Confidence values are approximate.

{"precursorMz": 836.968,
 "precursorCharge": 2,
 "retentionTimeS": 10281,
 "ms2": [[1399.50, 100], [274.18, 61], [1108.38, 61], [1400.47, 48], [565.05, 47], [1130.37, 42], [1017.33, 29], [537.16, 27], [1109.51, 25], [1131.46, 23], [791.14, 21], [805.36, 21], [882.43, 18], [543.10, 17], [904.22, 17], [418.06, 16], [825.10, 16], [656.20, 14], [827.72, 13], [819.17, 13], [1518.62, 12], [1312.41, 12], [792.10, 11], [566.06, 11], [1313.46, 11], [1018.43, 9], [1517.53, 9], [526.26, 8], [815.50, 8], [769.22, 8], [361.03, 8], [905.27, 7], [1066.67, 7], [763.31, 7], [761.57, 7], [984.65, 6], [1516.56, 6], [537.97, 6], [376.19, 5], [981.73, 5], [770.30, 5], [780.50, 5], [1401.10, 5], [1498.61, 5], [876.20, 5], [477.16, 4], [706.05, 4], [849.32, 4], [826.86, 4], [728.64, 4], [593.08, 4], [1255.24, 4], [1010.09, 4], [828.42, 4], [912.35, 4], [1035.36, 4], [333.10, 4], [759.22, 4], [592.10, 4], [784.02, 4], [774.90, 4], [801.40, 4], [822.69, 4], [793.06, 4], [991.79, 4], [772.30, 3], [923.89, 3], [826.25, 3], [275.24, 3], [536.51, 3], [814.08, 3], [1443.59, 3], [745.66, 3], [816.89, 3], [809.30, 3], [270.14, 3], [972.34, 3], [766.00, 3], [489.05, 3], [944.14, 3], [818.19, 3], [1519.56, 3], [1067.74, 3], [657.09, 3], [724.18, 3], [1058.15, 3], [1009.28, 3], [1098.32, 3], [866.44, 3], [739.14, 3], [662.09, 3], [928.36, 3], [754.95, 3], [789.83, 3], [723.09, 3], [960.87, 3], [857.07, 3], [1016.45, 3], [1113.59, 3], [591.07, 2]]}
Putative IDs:
#1 (tmt)-MGFPEIILPGDVR - 99%
Modified residues: a TMT 6/10/11-plex tag on the N-terminus | Chemical formula: C74[13C]4H126N17[15N]O20S | Monoisotopic mass: 1671.9221 Da | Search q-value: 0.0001 | From protein: Dedicator of cytokinesis protein 5 (DOCK5, Q9H7D0) | Location: 431-443 | Taxon: Homo sapiens | Observed mass: 1671.921 Da | Residues whose order the peaks leave open: P9-D11
Interpreted peaks: 274.18 y2, 361.03 b1, 418.06 b2, 537.16 a3, 543.10 y5, 565.05 b3, 566.06 b3 isotope, 656.20 y6, 657.09 y6 isotope, 662.09 b4, 769.22 y7, 770.30 y7 isotope, 791.14 b5, 792.10 b5 isotope, 827.72 parent-H2O++, 882.43 y8, 904.22 b6, 905.27 b6 isotope, 1017.33 b7, 1018.43 b7 isotope, 1108.38 y10, 1109.51 y10 isotope, 1130.37 b8, 1131.46 b8 isotope, 1312.41 y12, 1313.46 y12 isotope, 1399.50 b11, 1400.47 b11 isotope, 1498.61 b12

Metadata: The sample was prepared from Homo sapiens. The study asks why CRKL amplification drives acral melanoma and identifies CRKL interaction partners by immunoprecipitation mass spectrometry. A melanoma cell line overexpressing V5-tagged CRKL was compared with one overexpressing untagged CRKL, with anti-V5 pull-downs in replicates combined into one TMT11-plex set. Experimental condition: strain: WM3918; material: melanoma cells; genotype: CRKL overexpression; extract: anti-V5 immunoprecipitation; multiplexed groups: V5-tagged CRKL bait (6 replicates) and untagged CRKL control (5 replicates). The digest was prepared with trypsin. Instrument and fragmentation method: Orbitrap Fusion Lumos, CID. Fragment tolerance: 0.5 m/z.